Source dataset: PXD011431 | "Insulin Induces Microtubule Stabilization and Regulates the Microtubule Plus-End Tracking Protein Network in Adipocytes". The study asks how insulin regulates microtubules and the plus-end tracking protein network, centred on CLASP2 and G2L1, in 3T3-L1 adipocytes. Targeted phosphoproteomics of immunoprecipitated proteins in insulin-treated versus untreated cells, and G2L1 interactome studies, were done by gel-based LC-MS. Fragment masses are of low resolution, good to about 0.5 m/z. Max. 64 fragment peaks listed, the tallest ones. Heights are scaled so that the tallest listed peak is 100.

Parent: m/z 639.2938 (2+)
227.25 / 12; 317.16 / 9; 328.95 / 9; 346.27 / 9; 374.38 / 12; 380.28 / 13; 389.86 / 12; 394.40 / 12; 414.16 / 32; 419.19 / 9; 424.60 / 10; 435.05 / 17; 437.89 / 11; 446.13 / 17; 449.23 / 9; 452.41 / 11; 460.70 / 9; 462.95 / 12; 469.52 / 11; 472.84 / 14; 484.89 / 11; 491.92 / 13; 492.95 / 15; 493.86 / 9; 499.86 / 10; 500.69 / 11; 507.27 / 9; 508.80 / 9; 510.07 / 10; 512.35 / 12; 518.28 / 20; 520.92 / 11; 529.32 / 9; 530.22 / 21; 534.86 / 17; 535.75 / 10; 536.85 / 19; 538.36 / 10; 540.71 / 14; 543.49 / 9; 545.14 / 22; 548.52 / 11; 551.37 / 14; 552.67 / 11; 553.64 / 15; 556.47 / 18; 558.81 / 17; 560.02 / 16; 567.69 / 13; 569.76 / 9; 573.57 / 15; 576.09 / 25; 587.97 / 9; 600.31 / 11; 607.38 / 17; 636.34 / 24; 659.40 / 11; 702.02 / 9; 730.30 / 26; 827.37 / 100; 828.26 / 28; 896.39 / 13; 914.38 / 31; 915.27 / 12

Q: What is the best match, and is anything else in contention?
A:
- ESM[Oxidation]SPANVEAAR [high]

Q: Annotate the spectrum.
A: 317.16 y3; 414.16 y8^2+; 446.13 y4; 545.14 y5; 659.40 y6; 730.30 y7; 827.37 y8; 828.26 y8 M+1; 896.39 y9-H2O; 914.38 y9; 915.27 y9 M+1

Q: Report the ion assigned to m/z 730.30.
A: Assignment for m/z 730.30: y7, i.e. the last 7 residues (ANVEAAR), charge 1+.

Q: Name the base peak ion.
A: What appears at m/z 827.37 is y8, namely the last 8 residues (PANVEAAR), charge 1+.

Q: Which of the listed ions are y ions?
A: y3, y4, y5, y6, y7, y8 and y9.